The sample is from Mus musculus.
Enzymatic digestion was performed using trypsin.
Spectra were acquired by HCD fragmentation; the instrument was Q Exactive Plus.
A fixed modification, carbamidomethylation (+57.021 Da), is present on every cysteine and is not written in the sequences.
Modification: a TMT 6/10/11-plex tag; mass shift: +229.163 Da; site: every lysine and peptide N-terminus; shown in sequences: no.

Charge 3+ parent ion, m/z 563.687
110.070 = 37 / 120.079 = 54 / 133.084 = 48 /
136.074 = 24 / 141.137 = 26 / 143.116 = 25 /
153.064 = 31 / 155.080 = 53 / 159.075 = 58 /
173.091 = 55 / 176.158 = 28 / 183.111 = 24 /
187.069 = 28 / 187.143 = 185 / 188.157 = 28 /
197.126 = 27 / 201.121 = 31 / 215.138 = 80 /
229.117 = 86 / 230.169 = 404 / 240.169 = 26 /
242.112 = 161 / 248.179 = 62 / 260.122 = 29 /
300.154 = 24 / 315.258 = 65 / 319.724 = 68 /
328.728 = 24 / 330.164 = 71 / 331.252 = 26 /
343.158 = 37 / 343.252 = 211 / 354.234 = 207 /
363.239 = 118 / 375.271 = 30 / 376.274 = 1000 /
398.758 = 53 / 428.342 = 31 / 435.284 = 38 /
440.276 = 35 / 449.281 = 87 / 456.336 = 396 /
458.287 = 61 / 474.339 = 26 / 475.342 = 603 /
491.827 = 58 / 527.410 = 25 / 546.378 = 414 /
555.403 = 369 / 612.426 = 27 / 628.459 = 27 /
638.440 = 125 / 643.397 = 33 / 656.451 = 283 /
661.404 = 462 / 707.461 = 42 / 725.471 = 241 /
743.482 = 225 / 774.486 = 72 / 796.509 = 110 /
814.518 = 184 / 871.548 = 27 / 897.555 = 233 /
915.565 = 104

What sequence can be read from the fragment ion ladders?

The precursor at m/z 563.687, charge 3+, has a neutral mass of 1688.039 Da.

Stepping through the y ions from the C-terminus, beginning from water plus a proton (19.018):
y1 376.274: +357.256 = K(+229.16)
y2 475.342: +99.068 = V
y3 546.378: +71.036 = A
y4 661.404: +115.026 = D
y5 774.486: +113.082 = L/I
Remaining mass between the last y ion and MH+: 914.56 = residues not identified by this step

For the b series, read from the N-terminus and start from a proton (1.007):
b1 343.252: +342.245 = L/I with the terminal +229.16
b2 456.336: +113.084 = L/I
b3 555.403: +99.067 = V
b4 656.451: +101.048 = T
b5 743.482: +87.031 = S
b6 814.518: +71.036 = A
b7 915.565: +101.047 = T

Sequence matched: LIVTSATLDAVK (theoretical mass 1688.049 Da). The mass differences alone cannot distinguish L from I.

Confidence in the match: 0.99
Fragment matches: int(AT-H2O) 155.080 | int(SA) 159.075 | int(AT) 173.091 | int(VT-H2O) 183.111 | int(DA) 187.069 | int(TL-CO) 187.143 | int(TL-H2O) 197.126 | int(VT) 201.121 | int(TL) 215.138 | int(LD) 229.117 | cleaved tag 230.169 | int(TSA-H2O) 242.112 | int(TSA) 260.122 | int(LDA) 300.154 | a1 315.258 | int(TLD) 330.164 | b1 343.252 | y1 376.274 | a2 428.342 | b2 456.336 | y2 475.342 | a3 527.410 | y3 546.378 | b3 555.403 | a4 628.459 | b4-H2O 638.440 | y4-H2O 643.397 | b4 656.451 | y4 661.404 | b5-H2O 725.471 | b5 743.482 | y5 774.486 | b6-H2O 796.509 | b6 814.518 | b7-H2O 897.555 | b7 915.565